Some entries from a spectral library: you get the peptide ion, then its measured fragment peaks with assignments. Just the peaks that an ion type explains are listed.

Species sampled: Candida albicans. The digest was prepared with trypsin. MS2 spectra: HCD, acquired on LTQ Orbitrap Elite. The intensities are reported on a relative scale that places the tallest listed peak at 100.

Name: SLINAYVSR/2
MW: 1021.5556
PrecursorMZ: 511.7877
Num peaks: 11
136.077 95 Y immonium
158.093 12 y1-NH3
173.130 100 a2
175.120 45 y1
201.125 53 b2
524.286 18 y4
595.324 25 y5
692.341 13 y6-NH3
709.367 67 y6
761.420 12 b7
822.451 38 y7
Confidence: 99%